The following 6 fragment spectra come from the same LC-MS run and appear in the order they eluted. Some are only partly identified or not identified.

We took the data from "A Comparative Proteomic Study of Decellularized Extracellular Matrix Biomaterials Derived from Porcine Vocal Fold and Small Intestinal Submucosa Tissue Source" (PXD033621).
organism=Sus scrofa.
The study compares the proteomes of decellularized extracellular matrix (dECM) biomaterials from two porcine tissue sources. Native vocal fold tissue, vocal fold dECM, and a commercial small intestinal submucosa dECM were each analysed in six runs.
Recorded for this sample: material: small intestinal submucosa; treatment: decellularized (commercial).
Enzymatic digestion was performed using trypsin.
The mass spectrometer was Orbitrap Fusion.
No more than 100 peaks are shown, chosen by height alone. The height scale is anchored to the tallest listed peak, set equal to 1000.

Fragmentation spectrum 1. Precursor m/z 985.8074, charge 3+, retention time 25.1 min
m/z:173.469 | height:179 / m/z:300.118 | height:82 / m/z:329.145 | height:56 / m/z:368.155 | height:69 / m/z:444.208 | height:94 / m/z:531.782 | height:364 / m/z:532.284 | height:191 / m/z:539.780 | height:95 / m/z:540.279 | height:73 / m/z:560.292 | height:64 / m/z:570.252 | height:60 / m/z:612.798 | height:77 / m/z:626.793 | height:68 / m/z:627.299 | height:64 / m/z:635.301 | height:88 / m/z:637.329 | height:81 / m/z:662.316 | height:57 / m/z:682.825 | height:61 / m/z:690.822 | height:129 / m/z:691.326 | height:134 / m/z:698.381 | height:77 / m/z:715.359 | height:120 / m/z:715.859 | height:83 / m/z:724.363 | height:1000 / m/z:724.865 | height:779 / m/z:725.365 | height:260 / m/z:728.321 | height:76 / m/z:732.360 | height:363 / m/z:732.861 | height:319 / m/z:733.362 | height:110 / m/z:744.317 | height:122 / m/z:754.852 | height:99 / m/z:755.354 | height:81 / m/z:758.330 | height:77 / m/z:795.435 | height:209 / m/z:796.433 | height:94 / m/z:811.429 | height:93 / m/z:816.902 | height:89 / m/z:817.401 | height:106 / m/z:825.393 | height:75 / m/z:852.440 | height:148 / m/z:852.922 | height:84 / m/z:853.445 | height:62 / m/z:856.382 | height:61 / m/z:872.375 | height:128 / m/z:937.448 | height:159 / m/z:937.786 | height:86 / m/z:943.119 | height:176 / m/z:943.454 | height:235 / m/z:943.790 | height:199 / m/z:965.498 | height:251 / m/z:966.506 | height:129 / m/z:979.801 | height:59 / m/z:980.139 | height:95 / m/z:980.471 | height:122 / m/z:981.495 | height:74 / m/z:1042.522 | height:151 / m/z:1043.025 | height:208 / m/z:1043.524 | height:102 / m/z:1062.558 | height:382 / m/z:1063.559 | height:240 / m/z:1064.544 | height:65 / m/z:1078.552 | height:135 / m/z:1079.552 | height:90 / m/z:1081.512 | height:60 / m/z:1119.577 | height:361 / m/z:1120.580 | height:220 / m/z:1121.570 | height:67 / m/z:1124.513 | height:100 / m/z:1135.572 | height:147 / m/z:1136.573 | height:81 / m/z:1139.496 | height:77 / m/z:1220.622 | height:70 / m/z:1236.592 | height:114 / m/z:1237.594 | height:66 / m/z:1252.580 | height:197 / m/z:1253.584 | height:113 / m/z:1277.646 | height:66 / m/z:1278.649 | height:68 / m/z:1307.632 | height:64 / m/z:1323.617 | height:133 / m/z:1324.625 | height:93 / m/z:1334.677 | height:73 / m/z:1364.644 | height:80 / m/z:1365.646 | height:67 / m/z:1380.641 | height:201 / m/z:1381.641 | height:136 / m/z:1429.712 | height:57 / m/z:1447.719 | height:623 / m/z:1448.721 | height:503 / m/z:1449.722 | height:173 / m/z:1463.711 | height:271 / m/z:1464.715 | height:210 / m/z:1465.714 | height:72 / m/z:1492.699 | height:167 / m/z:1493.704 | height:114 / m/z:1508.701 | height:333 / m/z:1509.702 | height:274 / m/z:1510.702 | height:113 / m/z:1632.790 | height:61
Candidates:
#1 GAP[Oxidation]GEKGEGGP[Oxidation]P[Oxidation]GIAGQP[Oxidation]GGTGPP[Oxidation]GPP[Oxidation]GPQGVK [60%]
#2 GAP[Oxidation]GEKGEGGP[Oxidation]P[Oxidation]GIAGQP[Oxidation]GGTGPPGP[Oxidation]P[Oxidation]GPQGVK [5%]
#3 another sequence or form [35%]
The site of the modification is ambiguous.
Precursor neutral mass: 2954.400 Da
Peak assignments under the best match:
300.118 internal-P[Oxidation]GE
329.145 internal-P[Oxidation]GGT
444.208 internal-EKGE
531.782 y11++
532.284 y11++ iso1
540.279 internal-P[Oxidation]GIAGQ
560.292 y12++
570.252 b13++
626.793 b14++
627.299 b14++ iso1
662.316 b15++
690.822 b16++
691.326 b16++ iso1
698.381 y7
715.359 y16-H2O++
715.859 y16-H2O++ iso1
724.363 y16++
724.865 y16++ iso1
725.365 y16++ iso2
754.852 b17++
755.354 b17++ iso1
795.435 y8
796.433 y8 iso1
816.902 y18++
817.401 y18++ iso1
856.382 b10
943.119 y31+++
943.454 y31+++ iso1
943.790 y31+++ iso2
965.498 y10
966.506 y10 iso1
979.801 precursor-H2O+++
980.139 precursor-H2O+++ iso1
980.471 precursor-H2O+++ iso2
1062.558 y11
1063.559 y11 iso1
1119.577 y12
1120.580 y12 iso1
1139.496 b13
1220.622 y13
1252.580 b14
1253.584 b14 iso1
1277.646 y14
1278.649 y14 iso1
1323.617 b15
1324.625 b15 iso1
1334.677 y15
1380.641 b16
1381.641 b16 iso1
1429.712 y16-H2O
1447.719 y16
1448.721 y16 iso1
1449.722 y16 iso2
1508.701 b17
1509.702 b17 iso1
1510.702 b17 iso2
1632.790 y18

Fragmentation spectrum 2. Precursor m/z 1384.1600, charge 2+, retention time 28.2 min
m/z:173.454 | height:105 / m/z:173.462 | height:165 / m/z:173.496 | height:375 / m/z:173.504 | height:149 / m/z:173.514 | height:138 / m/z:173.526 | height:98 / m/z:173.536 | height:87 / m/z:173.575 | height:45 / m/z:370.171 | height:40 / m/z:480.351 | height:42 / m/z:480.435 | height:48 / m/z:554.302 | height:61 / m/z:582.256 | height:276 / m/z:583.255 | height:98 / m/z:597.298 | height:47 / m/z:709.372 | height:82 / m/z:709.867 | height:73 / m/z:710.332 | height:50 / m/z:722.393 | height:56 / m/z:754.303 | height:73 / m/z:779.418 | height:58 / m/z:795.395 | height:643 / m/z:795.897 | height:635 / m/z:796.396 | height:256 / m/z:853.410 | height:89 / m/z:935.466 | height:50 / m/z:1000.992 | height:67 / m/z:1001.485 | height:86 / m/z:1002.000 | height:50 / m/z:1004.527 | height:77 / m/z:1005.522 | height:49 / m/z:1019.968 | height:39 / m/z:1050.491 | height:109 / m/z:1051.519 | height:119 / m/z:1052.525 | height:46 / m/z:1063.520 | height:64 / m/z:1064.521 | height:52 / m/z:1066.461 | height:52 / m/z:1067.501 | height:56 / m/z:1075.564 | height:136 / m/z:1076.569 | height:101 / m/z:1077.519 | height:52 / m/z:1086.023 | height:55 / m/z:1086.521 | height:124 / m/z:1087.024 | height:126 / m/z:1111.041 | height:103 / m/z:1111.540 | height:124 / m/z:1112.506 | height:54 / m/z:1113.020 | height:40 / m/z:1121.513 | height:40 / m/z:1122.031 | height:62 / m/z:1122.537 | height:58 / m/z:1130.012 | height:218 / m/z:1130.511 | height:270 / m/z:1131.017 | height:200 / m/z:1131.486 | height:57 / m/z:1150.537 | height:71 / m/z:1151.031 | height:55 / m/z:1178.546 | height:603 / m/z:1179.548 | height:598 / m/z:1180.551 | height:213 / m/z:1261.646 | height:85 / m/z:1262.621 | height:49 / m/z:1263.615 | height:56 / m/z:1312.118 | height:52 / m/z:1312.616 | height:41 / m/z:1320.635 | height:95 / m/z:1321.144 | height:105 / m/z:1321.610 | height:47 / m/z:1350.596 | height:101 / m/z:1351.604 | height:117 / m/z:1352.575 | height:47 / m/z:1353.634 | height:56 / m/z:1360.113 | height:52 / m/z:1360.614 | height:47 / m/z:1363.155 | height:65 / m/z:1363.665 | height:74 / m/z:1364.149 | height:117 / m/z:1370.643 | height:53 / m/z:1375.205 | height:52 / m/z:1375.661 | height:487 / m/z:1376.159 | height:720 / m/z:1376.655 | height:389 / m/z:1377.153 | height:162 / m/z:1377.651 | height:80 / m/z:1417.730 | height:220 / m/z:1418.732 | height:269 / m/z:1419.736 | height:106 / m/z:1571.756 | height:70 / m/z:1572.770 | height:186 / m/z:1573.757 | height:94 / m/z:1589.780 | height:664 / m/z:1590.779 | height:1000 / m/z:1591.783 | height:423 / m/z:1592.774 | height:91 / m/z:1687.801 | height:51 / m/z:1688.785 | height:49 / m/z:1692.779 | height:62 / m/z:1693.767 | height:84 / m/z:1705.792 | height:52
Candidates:
#1 NEYVTSPYRPYC[Carboxymethyl]PPVSTETPPRR [35%]
#2 another sequence or form [65%]
Precursor neutral mass: 2766.305 Da
Peak assignments:
1262.621 y21++
1353.634 b11-NH3
1370.643 b11
1375.661 precursor-NH3++
1376.159 precursor-NH3++ iso1
1376.655 precursor-NH3++ iso2
1377.153 precursor-NH3++ iso3

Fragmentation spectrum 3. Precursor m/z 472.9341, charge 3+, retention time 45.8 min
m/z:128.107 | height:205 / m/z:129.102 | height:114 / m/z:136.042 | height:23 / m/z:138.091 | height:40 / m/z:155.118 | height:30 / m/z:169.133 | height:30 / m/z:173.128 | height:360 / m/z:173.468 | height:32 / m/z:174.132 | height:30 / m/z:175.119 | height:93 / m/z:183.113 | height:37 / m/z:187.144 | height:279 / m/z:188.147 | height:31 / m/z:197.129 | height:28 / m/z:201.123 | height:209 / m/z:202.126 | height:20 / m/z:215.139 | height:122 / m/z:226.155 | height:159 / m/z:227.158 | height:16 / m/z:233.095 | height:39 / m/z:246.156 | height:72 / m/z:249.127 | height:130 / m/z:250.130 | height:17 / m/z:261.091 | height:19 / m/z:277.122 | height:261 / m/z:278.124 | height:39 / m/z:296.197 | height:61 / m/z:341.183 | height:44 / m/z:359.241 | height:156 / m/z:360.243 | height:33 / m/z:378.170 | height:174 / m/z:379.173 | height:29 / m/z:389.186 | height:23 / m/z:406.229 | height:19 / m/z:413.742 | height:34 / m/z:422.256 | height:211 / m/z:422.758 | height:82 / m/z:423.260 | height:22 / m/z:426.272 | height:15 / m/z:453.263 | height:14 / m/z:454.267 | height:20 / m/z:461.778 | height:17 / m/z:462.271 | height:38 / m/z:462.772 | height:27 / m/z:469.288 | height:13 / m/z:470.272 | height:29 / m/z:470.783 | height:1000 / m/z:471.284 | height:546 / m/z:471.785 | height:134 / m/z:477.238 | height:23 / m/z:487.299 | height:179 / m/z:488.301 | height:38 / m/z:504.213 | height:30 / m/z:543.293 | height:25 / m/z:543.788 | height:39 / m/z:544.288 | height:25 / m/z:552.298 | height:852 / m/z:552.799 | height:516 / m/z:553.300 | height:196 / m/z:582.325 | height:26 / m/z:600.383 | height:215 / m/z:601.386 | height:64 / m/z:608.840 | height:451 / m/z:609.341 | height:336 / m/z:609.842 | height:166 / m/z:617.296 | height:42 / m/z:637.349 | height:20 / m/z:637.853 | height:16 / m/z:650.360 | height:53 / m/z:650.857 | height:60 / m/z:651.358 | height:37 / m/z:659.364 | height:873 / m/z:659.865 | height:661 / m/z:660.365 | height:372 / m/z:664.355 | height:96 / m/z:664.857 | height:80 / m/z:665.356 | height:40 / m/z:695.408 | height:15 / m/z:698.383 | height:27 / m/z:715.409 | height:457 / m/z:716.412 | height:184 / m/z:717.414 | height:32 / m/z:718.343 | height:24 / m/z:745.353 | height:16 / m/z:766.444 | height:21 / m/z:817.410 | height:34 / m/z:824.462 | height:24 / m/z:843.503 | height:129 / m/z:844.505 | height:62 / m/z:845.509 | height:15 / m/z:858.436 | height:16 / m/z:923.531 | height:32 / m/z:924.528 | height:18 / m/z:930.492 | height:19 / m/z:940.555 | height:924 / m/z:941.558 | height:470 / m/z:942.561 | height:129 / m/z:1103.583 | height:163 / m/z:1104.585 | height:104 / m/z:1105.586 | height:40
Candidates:
#1 VTIM[Dioxidation]PKDIQLAR [60%]
#2 VTIM[Dioxidation]PKDLQLAR [30%]
These differ only by I and L, which have the same mass.
Precursor neutral mass: 1415.780 Da
Peak assignments under the best match:
173.128 a2
174.132 a2 iso1
175.119 y1
183.113 b2-H2O
187.144 internal-TI-CO
188.147 internal-TI-CO iso1
197.129 internal-TI-H2O
201.123 b2
202.126 b2 iso1
215.139 internal-TI
226.155 internal-PK
227.158 internal-PK iso1
233.095 internal-M[Dioxidation]P-CO
246.156 y2
249.127 internal-IM[Dioxidation]-CO
250.130 internal-IM[Dioxidation]-CO iso1
261.091 internal-M[Dioxidation]P
277.122 internal-IM[Dioxidation]
278.124 internal-IM[Dioxidation] iso1
296.197 b3-H2O
341.183 internal-PKD
359.241 y3
360.243 y3 iso1
378.170 internal-TIM[Dioxidation]
379.173 internal-TIM[Dioxidation] iso1
389.186 internal-M[Dioxidation]PK
406.229 y10+++
413.742 y7-NH3++
422.256 y7++
422.758 y7++ iso1
423.260 y7++ iso2
426.272 internal-IQLA
454.267 internal-PKDI
461.778 y8-H2O++
462.271 y8-NH3++
462.772 y8-NH3++ iso1
469.288 y4-H2O
470.272 y4-NH3
470.783 y8++
471.284 y8++ iso1
471.785 y8++ iso2
477.238 b4
487.299 y4
488.301 y4 iso1
504.213 internal-M[Dioxidation]PKD
543.293 y9-H2O++
543.788 y9-NH3++
544.288 y9-NH3++ iso1
552.298 y9++
552.799 y9++ iso1
553.300 y9++ iso2
582.325 internal-PKDIQ
600.383 y5
601.386 y5 iso1
608.840 y10++
609.341 y10++ iso1
609.842 y10++ iso2
650.360 y11-H2O++
650.857 y11-NH3++
651.358 y11-NH3++ iso1
659.364 y11++
659.865 y11++ iso1
660.365 y11++ iso2
695.408 internal-PKDIQL
698.383 y6-NH3
715.409 y6
716.412 y6 iso1
717.414 y6 iso2
817.410 b7
843.503 y7
844.505 y7 iso1
845.509 y7 iso2
923.531 y8-NH3
924.528 y8-NH3 iso1
930.492 b8
940.555 y8
941.558 y8 iso1
942.561 y8 iso2
1103.583 y9
1104.585 y9 iso1
1105.586 y9 iso2

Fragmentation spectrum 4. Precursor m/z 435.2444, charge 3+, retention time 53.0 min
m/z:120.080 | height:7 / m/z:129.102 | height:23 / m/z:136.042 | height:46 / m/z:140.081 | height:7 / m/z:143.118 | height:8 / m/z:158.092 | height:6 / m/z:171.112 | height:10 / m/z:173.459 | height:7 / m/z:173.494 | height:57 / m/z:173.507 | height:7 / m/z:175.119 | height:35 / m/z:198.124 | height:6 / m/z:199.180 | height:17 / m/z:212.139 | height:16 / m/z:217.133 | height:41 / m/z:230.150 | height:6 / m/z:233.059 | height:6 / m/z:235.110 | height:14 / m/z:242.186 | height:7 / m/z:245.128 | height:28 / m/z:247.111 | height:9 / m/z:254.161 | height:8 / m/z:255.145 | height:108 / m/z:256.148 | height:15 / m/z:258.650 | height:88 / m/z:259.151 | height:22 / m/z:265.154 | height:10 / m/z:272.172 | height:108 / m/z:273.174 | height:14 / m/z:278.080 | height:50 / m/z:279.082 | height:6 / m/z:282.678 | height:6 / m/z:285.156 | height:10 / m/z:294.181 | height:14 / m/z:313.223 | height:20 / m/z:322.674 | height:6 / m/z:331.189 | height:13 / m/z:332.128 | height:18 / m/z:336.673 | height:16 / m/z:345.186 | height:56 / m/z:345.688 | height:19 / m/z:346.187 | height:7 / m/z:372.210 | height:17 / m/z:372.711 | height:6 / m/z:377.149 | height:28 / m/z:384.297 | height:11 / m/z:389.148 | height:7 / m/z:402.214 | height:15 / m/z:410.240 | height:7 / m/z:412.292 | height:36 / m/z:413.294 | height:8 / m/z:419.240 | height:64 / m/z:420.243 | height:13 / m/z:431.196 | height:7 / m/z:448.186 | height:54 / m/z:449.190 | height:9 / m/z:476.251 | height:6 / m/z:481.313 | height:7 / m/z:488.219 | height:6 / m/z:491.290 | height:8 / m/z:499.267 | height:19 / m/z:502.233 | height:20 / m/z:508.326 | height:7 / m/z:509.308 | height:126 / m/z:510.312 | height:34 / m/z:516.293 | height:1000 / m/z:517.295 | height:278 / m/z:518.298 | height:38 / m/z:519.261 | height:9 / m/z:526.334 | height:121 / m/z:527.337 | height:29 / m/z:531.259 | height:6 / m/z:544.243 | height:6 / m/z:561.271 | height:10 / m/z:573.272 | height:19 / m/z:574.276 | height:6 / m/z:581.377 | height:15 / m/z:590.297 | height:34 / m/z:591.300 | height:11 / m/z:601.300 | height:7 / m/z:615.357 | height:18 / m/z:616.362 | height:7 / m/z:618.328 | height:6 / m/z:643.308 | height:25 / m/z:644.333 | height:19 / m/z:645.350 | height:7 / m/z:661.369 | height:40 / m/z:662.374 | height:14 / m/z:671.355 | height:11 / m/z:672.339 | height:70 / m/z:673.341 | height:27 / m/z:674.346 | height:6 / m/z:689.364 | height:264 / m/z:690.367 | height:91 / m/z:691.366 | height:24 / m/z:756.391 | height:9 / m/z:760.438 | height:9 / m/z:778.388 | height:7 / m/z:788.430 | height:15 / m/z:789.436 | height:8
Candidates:
#1 KLAVNM[Dioxidation]VPFPR [90%]
Calculated mass: 1302.7118 Da | Share of listed intensity explained: 85% | Precursor neutral mass: 1302.711 Da
Peak assignments:
120.080 F immonium
143.118 internal-AV-CO
158.092 y1-NH3
171.112 internal-AV
175.119 y1
217.133 internal-PF-CO
242.186 b2
245.128 internal-PF
254.161 y2-H2O
255.145 y2-NH3
256.148 y2-NH3 iso1
258.650 y4++
259.151 y4++ iso1
272.172 y2
273.174 y2 iso1
278.080 internal-NM[Dioxidation]
279.082 internal-NM[Dioxidation] iso1
285.156 internal-AVN
313.223 b3
336.673 b6-NH3++
345.186 b6++
345.688 b6++ iso1
346.187 b6++ iso2
377.149 internal-VNM[Dioxidation]
384.297 a4
402.214 y3-NH3
412.292 b4
413.294 b4 iso1
419.240 y3
420.243 y3 iso1
448.186 internal-AVNM[Dioxidation]
449.190 internal-AVNM[Dioxidation] iso1
499.267 y4-NH3
508.326 b5-H2O
509.308 b5-NH3
510.312 b5-NH3 iso1
516.293 y4
517.295 y4 iso1
518.298 y4 iso2
526.334 b5
527.337 b5 iso1
615.357 y5
616.362 y5 iso1
661.369 a6
662.374 a6 iso1
671.355 b6-H2O
672.339 b6-NH3
673.341 b6-NH3 iso1
674.346 b6-NH3 iso2
689.364 b6
690.367 b6 iso1
691.366 b6 iso2
760.438 a7
778.388 y6
788.430 b7
789.436 b7 iso1

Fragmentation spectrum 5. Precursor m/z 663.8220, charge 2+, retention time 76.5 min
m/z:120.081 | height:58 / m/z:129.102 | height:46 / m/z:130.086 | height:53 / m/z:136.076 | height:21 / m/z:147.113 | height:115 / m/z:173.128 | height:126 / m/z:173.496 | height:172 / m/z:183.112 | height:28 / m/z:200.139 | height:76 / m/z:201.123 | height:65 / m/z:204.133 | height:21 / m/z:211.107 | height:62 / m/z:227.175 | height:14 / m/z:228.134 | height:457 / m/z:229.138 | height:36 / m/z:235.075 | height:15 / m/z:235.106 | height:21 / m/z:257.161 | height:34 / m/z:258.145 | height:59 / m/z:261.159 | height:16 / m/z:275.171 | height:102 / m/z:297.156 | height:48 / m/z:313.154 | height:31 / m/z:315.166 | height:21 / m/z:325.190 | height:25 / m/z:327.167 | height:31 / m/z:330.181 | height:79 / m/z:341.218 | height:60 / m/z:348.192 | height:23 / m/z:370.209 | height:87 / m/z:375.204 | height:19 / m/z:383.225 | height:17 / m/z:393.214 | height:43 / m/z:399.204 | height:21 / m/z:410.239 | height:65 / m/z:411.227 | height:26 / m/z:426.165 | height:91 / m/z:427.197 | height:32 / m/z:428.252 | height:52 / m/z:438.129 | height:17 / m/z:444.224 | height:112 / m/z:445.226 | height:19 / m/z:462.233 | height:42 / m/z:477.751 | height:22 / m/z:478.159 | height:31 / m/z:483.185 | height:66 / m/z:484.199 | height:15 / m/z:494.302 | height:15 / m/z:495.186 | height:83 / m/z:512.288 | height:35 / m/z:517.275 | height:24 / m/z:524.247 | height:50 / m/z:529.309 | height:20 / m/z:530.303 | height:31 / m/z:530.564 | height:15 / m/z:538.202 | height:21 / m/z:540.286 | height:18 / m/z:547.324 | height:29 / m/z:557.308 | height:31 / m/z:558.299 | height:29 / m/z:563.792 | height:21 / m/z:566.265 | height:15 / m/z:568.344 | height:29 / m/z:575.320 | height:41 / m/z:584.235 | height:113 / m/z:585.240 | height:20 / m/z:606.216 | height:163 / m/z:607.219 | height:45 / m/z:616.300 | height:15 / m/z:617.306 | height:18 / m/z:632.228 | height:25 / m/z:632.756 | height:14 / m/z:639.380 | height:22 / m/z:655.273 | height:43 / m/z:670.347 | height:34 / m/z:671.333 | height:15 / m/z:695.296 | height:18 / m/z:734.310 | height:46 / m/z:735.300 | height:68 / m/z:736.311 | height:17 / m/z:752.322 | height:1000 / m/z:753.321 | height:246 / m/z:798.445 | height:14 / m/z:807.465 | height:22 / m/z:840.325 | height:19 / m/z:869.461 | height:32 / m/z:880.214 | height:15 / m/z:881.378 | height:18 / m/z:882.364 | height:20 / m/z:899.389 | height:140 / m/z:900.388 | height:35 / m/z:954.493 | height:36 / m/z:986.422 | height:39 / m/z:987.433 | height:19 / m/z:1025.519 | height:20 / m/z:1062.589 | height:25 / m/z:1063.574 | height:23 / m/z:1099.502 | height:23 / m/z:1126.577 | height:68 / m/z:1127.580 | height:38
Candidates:
#1 LNISFPATGC[Trioxidation]QK [90%]
Calculated mass: 1325.6286 Da | Share of listed intensity explained: 72% | Precursor neutral mass: 1325.629 Da
Peak assignments:
120.081 F immonium
129.102 y1-H2O
130.086 y1-NH3
147.113 y1
173.128 internal-IS-CO
183.112 internal-IS-H2O
200.139 a2
201.123 internal-IS
211.107 b2-NH3
228.134 b2
229.138 b2 iso1
235.106 internal-SF
257.161 y2-H2O
258.145 y2-NH3
275.171 y2
297.156 internal-NIS-H2O
315.166 internal-NIS
327.167 internal-PATG
330.181 internal-ISF-H2O
341.218 b3
348.192 internal-ISF
410.239 b4-H2O
411.227 b4-NH3
426.165 y3
428.252 b4
438.129 internal-TGC[Trioxidation]Q
462.233 internal-NISF
478.159 internal-PATGC[Trioxidation]
483.185 y4
547.324 a5
557.308 b5-H2O
575.320 b5
584.235 y5
585.240 y5 iso1
606.216 internal-PATGC[Trioxidation]Q
607.219 internal-PATGC[Trioxidation]Q iso1
655.273 y6
734.310 y7-H2O
735.300 y7-NH3
752.322 y7
753.321 y7 iso1
881.378 y8-H2O
882.364 y8-NH3
899.389 y8
900.388 y8 iso1
986.422 y9
987.433 y9 iso1
1099.502 y10

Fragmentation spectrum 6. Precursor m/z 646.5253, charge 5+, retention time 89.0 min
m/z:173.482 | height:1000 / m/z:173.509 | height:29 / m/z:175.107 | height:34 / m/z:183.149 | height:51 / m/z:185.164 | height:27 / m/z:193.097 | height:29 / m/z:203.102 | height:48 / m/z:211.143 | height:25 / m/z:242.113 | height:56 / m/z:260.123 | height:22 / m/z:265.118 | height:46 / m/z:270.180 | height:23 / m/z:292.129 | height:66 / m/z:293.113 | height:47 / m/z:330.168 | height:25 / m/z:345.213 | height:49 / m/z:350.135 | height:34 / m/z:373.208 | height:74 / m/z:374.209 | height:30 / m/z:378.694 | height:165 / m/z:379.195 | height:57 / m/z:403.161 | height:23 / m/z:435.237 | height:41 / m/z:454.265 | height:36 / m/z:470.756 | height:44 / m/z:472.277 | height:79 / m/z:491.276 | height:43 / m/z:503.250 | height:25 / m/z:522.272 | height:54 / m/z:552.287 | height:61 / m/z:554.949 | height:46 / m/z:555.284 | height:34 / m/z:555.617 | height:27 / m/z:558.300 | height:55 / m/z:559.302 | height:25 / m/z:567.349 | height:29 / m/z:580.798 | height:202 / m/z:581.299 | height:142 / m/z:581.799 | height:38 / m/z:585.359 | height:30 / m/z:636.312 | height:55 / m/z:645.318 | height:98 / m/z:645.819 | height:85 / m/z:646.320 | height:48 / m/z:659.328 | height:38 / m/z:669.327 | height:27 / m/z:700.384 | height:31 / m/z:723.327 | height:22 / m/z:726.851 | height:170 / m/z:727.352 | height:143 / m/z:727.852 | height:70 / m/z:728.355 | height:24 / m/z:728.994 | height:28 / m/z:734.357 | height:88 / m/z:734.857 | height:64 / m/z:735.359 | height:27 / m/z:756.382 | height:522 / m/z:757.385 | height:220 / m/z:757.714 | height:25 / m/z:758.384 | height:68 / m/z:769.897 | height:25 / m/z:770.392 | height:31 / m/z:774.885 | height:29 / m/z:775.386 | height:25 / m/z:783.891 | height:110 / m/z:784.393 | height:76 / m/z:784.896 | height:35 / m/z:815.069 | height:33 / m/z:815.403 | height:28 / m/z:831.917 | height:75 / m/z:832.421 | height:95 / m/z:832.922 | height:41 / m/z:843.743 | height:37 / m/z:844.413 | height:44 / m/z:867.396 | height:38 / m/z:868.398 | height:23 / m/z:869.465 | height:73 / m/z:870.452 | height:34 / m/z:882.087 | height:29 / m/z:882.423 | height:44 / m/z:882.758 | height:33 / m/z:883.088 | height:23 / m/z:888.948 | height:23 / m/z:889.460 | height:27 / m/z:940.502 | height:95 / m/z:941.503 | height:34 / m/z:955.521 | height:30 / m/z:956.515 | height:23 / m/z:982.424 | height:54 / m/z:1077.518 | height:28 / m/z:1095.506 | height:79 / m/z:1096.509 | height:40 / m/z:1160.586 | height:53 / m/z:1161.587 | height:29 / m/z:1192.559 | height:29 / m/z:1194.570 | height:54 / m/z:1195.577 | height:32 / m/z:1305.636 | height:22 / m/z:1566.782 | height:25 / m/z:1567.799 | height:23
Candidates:
#1 TTGIVLDSGDGVTHNVPIYEGYALPHAIM[Dioxidation]R [85%]
#2 another sequence or form [15%]
Calculated mass: 3227.5921 Da | Share of listed intensity explained: 65% | Precursor neutral mass: 3227.590 Da
Peak assignments:
175.107 a2
183.149 internal-PI-CO
203.102 b2
211.143 internal-PI
242.113 b3-H2O
260.123 b3
265.118 internal-YE-CO
270.180 internal-GIV
292.129 internal-GYA
293.113 internal-YE
330.168 y5++
345.213 a4
350.135 internal-YEG
373.208 b4
374.209 internal-PIY
378.694 y6++
379.195 y6++ iso1
435.237 y7++
454.265 b5-H2O
470.756 y8++
472.277 b5
503.250 internal-PIYE
522.272 y4
552.287 y9++
554.949 y14+++
555.284 y14+++ iso1
555.617 y14+++ iso2
567.349 b6-H2O
580.798 y10++
581.299 y10++ iso1
581.799 y10++ iso2
585.359 b6
636.312 y11-H2O++
659.328 y5
700.384 b7
726.851 y12++
727.352 y12++ iso1
727.852 y12++ iso2
728.355 y12++ iso3
734.357 b15++
734.857 b15++ iso1
735.359 b15++ iso2
756.382 y6
757.385 y6 iso1
758.384 y6 iso2
774.885 b16-H2O++
775.386 b16-H2O++ iso1
783.891 b16++
784.393 b16++ iso1
784.896 b16++ iso2
831.917 y14++
832.421 b17++
832.922 b17++ iso1
843.743 y23+++
869.465 y7
882.087 y24+++
882.423 y24+++ iso1
882.758 y24+++ iso2
883.088 y24+++ iso3
940.502 y8
941.503 y8 iso1
1160.586 y10
1161.587 y10 iso1
1566.782 b16